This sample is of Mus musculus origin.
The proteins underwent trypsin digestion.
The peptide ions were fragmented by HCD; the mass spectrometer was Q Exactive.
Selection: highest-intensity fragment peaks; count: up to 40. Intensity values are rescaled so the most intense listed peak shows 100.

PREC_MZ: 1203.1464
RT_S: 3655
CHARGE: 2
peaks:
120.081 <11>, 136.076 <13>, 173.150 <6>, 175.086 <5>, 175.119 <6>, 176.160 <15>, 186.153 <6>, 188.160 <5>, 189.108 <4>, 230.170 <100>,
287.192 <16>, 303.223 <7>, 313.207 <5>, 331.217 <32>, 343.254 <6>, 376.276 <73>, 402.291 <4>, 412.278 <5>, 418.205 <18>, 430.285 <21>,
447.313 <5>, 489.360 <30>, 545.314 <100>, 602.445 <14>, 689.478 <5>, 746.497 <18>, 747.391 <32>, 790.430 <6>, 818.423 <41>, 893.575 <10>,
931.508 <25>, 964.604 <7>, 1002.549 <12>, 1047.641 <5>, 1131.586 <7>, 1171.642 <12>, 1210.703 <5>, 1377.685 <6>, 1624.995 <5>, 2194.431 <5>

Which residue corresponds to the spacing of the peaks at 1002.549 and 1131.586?
A gap of 129.037 fits glutamate (E), residue mass 129.043.

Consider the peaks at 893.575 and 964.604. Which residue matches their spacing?
The gap comes to 71.029. The residue that fits is alanine (A), residue mass 71.037.

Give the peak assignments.
376.276 = y1; 489.360 = y2; 602.445 = y3; 689.478 = y4; 746.497 = y5; 893.575 = y6; 964.604 = y7; 331.217 = b1; 430.285 = b2; 545.314 = b3; 747.391 = b4; 818.423 = b5; 931.508 = b6; 1002.549 = b7; 1131.586 = b8; 1047.641 = y8-CH4SO; 1210.703 = y9-CH4SO; 412.278 = b2-H2O; 1377.685 = b10-CH4SO; 303.223 = a1; 402.291 = a2; 790.430 = a5; 120.081 = imm F; 136.076 = imm Y; 230.170 = intact tag

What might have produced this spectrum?
[TMT6plex]-TVDW[Oxidation]ALAEYM[Oxidation]AFGSLLK[TMT6plex]
Confidence: probable

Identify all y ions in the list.
y1, y2, y3, y4, y5, y6 and y7.

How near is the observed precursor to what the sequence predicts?
Error +1.2 ppm vs. calculated m/z 1203.1450.

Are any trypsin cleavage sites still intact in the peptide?
Missed cleavages: none.

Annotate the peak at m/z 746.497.
The peak at m/z 746.497 is the ion y5, which here means the last 5 residues (GSLLK), charge 1+.